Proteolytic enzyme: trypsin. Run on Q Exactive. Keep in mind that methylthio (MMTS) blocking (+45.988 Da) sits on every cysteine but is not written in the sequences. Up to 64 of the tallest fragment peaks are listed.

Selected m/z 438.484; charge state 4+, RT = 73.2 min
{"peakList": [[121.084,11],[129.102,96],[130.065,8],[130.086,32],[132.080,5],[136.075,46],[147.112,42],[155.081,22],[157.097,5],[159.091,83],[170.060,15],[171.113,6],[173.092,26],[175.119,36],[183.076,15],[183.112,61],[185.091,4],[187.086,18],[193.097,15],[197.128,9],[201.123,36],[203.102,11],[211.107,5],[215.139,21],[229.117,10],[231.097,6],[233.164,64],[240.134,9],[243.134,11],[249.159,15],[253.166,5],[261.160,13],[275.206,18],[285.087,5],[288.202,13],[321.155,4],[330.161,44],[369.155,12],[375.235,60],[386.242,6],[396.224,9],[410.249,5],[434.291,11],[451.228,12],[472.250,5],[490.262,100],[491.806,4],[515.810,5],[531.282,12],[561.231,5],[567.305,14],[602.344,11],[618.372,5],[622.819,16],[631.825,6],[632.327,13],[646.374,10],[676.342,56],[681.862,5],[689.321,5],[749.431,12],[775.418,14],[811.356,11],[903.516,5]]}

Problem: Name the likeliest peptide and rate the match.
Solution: FIEVETEKEELEKK (confidence 0.99)

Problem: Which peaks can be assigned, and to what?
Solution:
129.10	y1-H2O
233.16	a2
147.11	y1
130.09	y1-NH3
275.21	y2
622.82	y10-H2O++
567.31	y9++
775.42	y6
261.16	b2
646.37	y5
631.83	y10++
386.24	y3-H2O
903.52	y7

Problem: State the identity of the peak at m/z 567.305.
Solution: m/z 567.305 is assigned as y9++, that is, the last 9 residues (TEKEELEKK), charge 2+.

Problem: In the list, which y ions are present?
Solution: y1, y2, y5, y6, y7, y9 and y10.